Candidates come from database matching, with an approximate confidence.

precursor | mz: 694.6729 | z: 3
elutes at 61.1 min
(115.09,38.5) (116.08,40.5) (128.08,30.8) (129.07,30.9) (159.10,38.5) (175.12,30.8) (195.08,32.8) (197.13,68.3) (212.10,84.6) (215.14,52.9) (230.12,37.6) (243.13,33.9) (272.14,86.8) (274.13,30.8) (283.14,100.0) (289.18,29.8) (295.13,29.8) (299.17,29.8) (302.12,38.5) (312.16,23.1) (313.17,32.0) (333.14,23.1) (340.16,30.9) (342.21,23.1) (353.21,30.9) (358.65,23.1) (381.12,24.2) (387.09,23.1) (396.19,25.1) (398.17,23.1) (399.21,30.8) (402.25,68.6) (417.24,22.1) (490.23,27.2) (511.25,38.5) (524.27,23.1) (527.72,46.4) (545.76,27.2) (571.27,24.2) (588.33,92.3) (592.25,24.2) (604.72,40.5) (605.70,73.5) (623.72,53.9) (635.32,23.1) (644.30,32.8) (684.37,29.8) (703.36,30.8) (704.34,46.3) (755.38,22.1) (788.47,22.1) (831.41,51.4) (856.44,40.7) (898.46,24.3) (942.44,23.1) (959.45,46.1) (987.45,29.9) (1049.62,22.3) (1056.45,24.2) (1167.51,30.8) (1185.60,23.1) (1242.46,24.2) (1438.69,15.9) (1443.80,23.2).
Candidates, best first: {"ELDPNALQQNQQDWINR": "90%"}
Mods: none | Explained intensity: 16% | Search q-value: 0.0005 | Source protein: UPF0182 protein Cgl0786/cg0896 (Cgl0786, Q8NS93) | Position in protein: 419-435 | Stretches of unproven order: E1-L2, D3-Q11, I15-N16
Interpreted peaks:
(115.09,38.5)[none] (116.08,40.5)[none] (128.08,30.8)[none] (129.07,30.9)[none] (159.10,38.5)[none] (175.12,30.8)[y1] (195.08,32.8)[none] (197.13,68.3)[none] (212.10,84.6)[none] (215.14,52.9)[a2] (230.12,37.6)[none] (243.13,33.9)[b2] (272.14,86.8)[none] (274.13,30.8)[none] (283.14,100.0)[none] (289.18,29.8)[none] (295.13,29.8)[none] (299.17,29.8)[none] (302.12,38.5)[none] (312.16,23.1)[none] (313.17,32.0)[none] (333.14,23.1)[none] (340.16,30.9)[none] (342.21,23.1)[none] (353.21,30.9)[none] (358.65,23.1)[none] (381.12,24.2)[none] (387.09,23.1)[none] (396.19,25.1)[none] (398.17,23.1)[none] (399.21,30.8)[none] (402.25,68.6)[y3] (417.24,22.1)[none] (490.23,27.2)[none] (511.25,38.5)[none] (524.27,23.1)[none] (527.72,46.4)[none] (545.76,27.2)[none] (571.27,24.2)[none] (588.33,92.3)[y4] (592.25,24.2)[none] (604.72,40.5)[none] (605.70,73.5)[none] (623.72,53.9)[none] (635.32,23.1)[none] (644.30,32.8)[none] (684.37,29.8)[none] (703.36,30.8)[y5] (704.34,46.3)[none] (755.38,22.1)[none] (788.47,22.1)[none] (831.41,51.4)[y6] (856.44,40.7)[none] (898.46,24.3)[none] (942.44,23.1)[y7-NH3] (959.45,46.1)[none] (987.45,29.9)[none] (1049.62,22.3)[none] (1056.45,24.2)[none] (1167.51,30.8)[none] (1185.60,23.1)[none] (1242.46,24.2)[none] (1438.69,15.9)[none] (1443.80,23.2)[none].

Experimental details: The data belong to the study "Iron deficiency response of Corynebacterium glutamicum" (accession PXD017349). This sample is of Corynebacterium glutamicum ATCC 13032 origin. The sample: strain: ATCC 13032; genotype: wild type; material: cells; medium: glucose minimal medium; time: late exponential phase; treatment: regular iron; dose: 36 µM iron. The protein sample was treated with trypsin for digestion. Mass spectrometer used: TripleTOF 6600.